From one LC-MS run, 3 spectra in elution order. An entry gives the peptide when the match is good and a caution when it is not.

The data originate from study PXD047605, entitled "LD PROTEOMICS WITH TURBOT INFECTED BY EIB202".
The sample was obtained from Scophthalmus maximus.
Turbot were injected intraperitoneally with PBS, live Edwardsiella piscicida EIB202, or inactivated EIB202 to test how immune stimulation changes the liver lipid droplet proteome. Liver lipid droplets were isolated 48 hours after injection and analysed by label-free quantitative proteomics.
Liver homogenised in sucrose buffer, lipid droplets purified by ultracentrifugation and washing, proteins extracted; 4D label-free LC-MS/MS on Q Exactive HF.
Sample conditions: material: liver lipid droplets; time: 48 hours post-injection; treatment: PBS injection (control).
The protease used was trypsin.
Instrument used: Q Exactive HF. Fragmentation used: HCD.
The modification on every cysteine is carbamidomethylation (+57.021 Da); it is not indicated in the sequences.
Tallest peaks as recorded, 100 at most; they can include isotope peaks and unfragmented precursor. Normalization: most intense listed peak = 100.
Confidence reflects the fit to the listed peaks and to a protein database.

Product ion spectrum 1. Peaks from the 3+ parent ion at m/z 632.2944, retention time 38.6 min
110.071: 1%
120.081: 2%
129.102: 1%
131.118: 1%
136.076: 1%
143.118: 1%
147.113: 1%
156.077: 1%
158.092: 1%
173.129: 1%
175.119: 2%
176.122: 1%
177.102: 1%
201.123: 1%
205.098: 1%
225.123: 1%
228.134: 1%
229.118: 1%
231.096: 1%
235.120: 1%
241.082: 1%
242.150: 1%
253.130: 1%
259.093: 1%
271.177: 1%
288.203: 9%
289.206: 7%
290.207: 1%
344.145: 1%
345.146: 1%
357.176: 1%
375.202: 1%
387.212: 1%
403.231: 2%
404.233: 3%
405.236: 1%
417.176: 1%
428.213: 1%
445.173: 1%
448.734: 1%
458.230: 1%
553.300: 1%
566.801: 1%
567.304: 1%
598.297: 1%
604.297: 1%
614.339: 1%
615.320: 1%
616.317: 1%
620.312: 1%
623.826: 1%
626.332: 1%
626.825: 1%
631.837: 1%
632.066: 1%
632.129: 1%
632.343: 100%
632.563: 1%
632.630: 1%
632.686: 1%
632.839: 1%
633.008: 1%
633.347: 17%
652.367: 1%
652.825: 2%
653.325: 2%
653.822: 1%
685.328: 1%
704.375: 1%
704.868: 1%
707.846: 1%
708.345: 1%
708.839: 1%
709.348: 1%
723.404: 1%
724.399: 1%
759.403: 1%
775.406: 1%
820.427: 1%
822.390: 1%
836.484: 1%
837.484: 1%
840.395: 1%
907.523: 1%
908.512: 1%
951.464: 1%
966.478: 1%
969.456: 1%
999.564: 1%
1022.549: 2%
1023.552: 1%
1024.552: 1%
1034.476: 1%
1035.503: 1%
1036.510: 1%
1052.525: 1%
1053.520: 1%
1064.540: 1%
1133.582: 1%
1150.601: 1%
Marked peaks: y1 at 156.077, y2 at 253.130, y5 at 598.297, y6 at 685.328, y7 at 822.390, y12++ at 604.297, y13++ at 652.825, b2 at 259.093, y2-H2O at 235.120, y14-H2O++ at 707.846, y14-NH3++ at 708.345, b2-H2O at 241.082, b4-H2O at 445.173, a2 at 231.096, imm(H) at 110.071, imm(F) at 120.081, y13++ iso1 at 653.325, y13++ iso2 at 653.822
Call: EEGFQPGGASLHSIMTPH
Certainty: 99%
Mods: none
Precursor mass error: -3.5 ppm
Termini: one end was not made by the enzyme

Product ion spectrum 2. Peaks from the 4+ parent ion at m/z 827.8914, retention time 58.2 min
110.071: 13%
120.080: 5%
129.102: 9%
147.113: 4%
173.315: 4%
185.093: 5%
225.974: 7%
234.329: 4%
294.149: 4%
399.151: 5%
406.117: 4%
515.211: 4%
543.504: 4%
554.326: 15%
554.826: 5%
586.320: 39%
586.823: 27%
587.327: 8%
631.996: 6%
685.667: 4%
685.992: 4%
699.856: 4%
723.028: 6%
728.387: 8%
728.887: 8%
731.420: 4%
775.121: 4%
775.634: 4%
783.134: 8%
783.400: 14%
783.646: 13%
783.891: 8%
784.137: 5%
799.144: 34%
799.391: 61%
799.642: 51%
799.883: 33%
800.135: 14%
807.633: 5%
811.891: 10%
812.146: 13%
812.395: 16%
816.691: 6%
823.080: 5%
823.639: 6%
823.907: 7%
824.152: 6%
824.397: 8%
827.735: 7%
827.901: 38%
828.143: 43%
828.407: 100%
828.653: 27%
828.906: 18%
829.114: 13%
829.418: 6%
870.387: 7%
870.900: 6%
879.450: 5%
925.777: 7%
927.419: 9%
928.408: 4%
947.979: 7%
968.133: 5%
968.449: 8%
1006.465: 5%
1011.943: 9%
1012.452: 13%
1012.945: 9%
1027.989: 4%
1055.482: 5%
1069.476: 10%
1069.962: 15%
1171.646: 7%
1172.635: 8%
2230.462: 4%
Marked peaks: no assignments
Call: no confident match

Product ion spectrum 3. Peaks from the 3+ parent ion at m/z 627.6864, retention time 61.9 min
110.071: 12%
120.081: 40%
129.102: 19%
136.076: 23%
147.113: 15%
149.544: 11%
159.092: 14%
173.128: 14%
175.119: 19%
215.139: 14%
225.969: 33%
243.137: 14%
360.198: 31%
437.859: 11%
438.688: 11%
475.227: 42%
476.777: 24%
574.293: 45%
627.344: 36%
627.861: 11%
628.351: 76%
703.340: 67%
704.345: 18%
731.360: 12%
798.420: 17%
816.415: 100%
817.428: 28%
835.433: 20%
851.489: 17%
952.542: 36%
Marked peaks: y1 at 175.119, y3 at 360.198, y4 at 475.227, y5 at 574.293, y6 at 703.340, y7 at 816.415, b9 at 851.489, b10 at 952.542, y7-H2O at 798.420, int TI at 215.139, y6 iso1 at 704.345
Call: LPLAVVGSNTIIEVN[Deamidated]GQR
Certainty: 90%
Mods: deamidation on N15
Precursor mass error: +0.3 ppm